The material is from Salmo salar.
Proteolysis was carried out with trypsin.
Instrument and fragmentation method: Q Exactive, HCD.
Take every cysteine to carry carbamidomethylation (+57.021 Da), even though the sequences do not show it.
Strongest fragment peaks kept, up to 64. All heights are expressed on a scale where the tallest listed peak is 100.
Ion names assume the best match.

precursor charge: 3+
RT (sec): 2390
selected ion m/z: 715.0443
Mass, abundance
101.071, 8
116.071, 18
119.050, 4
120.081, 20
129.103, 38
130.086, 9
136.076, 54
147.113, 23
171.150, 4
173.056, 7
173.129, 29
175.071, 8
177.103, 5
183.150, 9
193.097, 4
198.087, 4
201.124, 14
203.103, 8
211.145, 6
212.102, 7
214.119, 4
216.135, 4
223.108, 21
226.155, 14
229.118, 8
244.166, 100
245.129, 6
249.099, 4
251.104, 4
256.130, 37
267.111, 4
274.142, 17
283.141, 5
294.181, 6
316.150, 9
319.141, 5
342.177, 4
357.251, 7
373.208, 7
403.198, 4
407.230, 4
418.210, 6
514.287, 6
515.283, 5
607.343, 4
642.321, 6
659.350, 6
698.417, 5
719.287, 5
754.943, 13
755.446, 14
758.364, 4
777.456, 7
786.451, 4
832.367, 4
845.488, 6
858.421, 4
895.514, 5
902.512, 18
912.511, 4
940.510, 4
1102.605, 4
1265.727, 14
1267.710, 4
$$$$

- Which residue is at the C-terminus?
  Lysine, i.e. K.

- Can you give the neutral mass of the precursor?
  2142.111 Da, which is the difference m/z − 1.00728 multiplied by 3.

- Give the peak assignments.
  101.071 (Imm-Q) | 120.081 (Imm-F) | 129.103 (y1-H2O) | 130.086 (y1-NH3) | 147.113 (y1) | 175.071 (b2) | 226.155 (y2-H2O) | 244.166 (y2) | 256.130 (b3-H2O) | 274.142 (b3) | 283.141 (internal PNA) | 319.141 (internal GFN) | 342.177 (internal NVQ) | 357.251 (y3) | 373.208 (b4) | 418.210 (internal GFNV) | 698.417 (y6) | 845.488 (y7) | 902.512 (y8)

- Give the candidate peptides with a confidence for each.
  SSVVNSGPNAQSIGFNVQIPK
Estimated probability: 99%

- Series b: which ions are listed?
  b2, b3 and b4.

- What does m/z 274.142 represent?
  The m/z 274.142 peak is b3, meaning the first 3 residues (SSV), charge 1+.

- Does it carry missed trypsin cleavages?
  Zero.